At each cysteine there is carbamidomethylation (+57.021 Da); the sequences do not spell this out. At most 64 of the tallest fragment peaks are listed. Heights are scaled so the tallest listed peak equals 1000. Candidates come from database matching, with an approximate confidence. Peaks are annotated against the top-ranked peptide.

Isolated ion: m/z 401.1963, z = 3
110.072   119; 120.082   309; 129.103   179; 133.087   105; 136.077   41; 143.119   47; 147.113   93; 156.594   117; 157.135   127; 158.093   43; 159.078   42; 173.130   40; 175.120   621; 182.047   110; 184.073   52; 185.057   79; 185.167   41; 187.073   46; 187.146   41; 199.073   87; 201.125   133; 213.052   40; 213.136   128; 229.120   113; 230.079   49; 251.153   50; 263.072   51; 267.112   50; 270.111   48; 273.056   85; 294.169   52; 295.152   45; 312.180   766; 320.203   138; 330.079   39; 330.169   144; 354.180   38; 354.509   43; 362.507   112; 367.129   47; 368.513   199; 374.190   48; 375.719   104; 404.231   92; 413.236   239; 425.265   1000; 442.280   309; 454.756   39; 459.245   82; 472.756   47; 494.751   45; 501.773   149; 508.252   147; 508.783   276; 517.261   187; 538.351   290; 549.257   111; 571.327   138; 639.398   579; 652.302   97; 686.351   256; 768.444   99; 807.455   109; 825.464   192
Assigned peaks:
175.120 y1
312.180 y2
156.594 y2^2
425.265 y3
213.136 y3^2
538.351 y4
639.398 y5
320.203 y5^2
768.444 y6
825.464 y7
413.236 y7^2
230.079 b2
158.093 y1-17
294.169 y2-18
295.152 y2-17
375.719 y6-18^2
807.455 y7-18
404.231 y7-18^2
213.052 b2-17
159.078 GE-28 internal
187.073 GE internal
251.153 LH internal
263.072 DM[+15.9949] internal
110.072 immonium H
Possible identities:
- NDM[+15.9949]GETLLHR, probability 0.99
Mods: oxidation on M3 | Molecular formula: C48H80N16O18S | Intensity explained: 54% | Cleavages seen: 8 of 9 | Species: Homo sapiens | Stretches of unproven order: N1-D2

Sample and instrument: The sample is from Homo sapiens. The digesting enzyme was trypsin. Spectra were acquired by HCD fragmentation.